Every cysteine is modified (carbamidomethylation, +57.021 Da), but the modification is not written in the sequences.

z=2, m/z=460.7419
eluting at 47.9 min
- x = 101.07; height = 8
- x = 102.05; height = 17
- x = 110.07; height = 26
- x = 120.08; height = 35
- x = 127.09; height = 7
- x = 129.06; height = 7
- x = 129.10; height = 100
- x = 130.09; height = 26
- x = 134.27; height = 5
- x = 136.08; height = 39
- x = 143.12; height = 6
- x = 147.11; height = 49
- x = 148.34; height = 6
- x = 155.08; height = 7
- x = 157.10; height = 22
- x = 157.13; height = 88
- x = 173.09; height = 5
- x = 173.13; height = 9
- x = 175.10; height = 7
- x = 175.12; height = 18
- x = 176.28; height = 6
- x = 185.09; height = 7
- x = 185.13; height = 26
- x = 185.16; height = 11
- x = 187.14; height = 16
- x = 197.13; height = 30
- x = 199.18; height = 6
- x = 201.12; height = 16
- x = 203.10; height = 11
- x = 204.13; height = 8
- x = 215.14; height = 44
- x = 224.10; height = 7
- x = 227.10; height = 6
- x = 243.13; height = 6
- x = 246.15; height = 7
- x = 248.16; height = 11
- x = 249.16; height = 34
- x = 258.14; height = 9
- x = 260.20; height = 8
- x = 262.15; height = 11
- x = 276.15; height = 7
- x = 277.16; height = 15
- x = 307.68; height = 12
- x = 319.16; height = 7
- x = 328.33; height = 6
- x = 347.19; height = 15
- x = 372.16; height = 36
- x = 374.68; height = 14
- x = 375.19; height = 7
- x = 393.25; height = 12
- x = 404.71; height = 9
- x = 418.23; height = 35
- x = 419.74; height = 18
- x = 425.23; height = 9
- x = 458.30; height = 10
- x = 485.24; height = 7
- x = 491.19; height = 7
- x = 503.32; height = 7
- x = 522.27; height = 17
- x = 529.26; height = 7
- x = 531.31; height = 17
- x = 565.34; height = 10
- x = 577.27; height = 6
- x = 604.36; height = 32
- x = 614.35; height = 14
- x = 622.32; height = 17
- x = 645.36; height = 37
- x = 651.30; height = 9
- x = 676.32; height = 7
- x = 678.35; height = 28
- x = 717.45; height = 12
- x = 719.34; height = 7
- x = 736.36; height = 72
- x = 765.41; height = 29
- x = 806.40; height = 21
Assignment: EIM(+15.99)IAAEK
Match probability: 99%
Alternative assignments: none in contention
Mods: oxidation on M3; Chemical formula: C39H69N9O14S; Theoretical neutral mass: 919.4685 Da; Precursor error: +0.8 ppm; Matched intensity: 30%; Cleavages seen: 6 of 7; Protein match: Cytochrome c oxidase subunit 5B, mitochondrial (LOC100768321, G3H1Q7); Protein positions: 50-57; Order taken from the database: E1-I2
Identified fragments: 129.10 (y1-H2O); 147.11 (y1); 215.14 (a2); 372.16 (b3-H2O); 418.23 (y4); 678.35 (y6); 130.09 (y1-NH3); 102.05 (a1); 531.31 (y5); 347.19 (y3); 614.35 (y6-CH4SO); 258.14 (y2-H2O); 485.24 (b4-H2O); 276.15 (y2); 243.13 (b2)

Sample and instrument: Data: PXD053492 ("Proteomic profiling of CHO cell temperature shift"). The sample material stems from Cricetulus griseus. Experimental condition: strain: CHO-K1 (monoclonal antibody producing); material: cells; medium: SFM-II; treatment: temperature shift to 31 °C. Protease for the digest: trypsin. Fragmentation was carried out by HCD, with Orbitrap Eclipse as the instrument.